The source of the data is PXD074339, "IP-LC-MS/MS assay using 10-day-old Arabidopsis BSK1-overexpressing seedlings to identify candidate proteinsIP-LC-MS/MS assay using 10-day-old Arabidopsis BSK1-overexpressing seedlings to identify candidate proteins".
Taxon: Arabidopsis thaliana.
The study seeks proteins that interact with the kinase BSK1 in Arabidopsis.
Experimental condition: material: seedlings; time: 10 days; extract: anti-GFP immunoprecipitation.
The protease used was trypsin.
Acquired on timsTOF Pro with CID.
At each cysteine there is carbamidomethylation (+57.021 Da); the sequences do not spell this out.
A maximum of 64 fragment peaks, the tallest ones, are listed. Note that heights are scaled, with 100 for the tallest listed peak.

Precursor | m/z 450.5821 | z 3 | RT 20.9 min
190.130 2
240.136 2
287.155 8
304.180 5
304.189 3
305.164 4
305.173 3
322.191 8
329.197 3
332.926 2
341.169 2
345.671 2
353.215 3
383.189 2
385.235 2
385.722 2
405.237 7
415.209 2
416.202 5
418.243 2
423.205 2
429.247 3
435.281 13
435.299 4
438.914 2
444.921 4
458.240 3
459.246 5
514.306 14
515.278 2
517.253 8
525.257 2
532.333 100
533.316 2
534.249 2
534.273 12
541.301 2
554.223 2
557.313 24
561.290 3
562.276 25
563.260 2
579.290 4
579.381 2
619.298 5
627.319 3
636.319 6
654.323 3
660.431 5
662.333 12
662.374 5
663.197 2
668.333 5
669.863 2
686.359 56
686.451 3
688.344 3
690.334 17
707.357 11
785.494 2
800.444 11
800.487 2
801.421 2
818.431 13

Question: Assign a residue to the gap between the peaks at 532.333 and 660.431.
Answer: Gap 128.098: lysine (K), residue mass 128.095.

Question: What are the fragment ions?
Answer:
532.333 y4
562.276 b4
690.334 b5
435.281 y3
818.431 b6
534.273 a4
662.333 a5
322.191 y2
287.155 b2-NH3
405.237 a3
304.180 b2
660.431 y5
416.202 b3-NH3
305.164 y2-NH3
444.921 precursor-NH3+++
458.240 b7++
418.243 y3-NH3
345.671 b5++
415.209 b3-H2O
515.278 y8-NH3++

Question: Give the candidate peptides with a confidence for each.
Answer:
1) FREEQKPLFR, probability 0.99